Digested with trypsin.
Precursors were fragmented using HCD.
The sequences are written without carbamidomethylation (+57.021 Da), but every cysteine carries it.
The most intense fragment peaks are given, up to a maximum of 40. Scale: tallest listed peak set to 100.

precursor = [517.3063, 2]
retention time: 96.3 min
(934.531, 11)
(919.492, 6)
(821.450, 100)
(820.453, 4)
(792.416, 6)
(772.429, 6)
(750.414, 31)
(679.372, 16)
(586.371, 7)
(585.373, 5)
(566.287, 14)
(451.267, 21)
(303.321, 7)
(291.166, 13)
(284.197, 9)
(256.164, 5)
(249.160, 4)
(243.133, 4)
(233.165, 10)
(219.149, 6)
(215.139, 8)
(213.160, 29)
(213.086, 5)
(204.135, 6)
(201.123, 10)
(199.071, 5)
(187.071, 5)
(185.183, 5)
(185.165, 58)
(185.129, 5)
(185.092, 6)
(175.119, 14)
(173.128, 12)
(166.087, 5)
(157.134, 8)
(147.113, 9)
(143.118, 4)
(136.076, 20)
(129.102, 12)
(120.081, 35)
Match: VLAALDYLR (0.99)
Modified residues: none
Monoisotopic mass: 1032.5968 Da
Matched intensity: 62%
Precursor neutral mass: 1032.598 Da
Assignments: immonium Y = 136.076 | internal-LA-CO = 157.134 | y1 = 175.119 | internal-LA = 185.129 | a2 = 185.165 | b2 = 213.160 | internal-LAA = 256.164 | b3 = 284.197 | y3 = 451.267 | y4 = 566.287 | y5 = 679.372 | y6 = 750.414 | y7 = 821.450 | y8 = 934.531